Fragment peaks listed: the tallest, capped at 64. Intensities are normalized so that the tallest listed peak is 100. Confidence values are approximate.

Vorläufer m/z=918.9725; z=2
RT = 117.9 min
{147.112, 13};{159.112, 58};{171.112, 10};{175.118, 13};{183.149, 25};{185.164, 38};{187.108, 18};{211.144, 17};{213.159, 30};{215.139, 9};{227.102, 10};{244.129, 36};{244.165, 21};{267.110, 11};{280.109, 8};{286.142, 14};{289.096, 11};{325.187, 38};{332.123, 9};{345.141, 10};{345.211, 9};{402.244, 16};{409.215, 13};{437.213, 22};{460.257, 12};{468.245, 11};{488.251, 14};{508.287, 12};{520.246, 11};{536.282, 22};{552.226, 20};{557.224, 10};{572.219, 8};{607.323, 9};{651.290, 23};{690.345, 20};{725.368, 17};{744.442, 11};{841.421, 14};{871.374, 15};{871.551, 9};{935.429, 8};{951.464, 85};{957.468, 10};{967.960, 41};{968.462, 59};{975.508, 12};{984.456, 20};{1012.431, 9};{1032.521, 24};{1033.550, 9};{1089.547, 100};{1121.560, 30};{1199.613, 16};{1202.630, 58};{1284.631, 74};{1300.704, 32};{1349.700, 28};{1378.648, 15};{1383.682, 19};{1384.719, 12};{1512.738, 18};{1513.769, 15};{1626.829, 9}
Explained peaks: 175.118 y1, 744.442 y8, 975.508 y10, 1032.521 y11, 1089.547 y12, 1202.630 y13, 1349.700 y14, 1512.738 y15, 1626.829 y16, 211.144 b2, 325.187 b3, 488.251 b4, 536.282 y12-H2O^2, 183.149 a2, 460.257 a4, 289.096 int GC[Carbamidomethyl]A
Best candidate: PLNYFLGGC[Carbamidomethyl]AGGLTLGAR
Match probability: 99%
Modifications: carbamidomethylation on C9 | Molecular formula: C82H129N23O23S | Monoisotopic mass: 1835.9352 Da | Mass error: -2.6 ppm | Matched intensity: 29% | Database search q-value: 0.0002 | Neutral mass: 1835.930 Da | Termini: one end was not made by the enzyme

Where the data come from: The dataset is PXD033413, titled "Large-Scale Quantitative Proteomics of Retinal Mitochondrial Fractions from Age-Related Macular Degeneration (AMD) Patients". The sample derives from Homo sapiens. Recorded for this sample: material: retinal pigment epithelium, organelle-enriched fraction; clinical group: early AMD (Minnesota Grading System stage 2). Protein cleavage by trypsin. Instrument for these spectra: Orbitrap Fusion Lumos.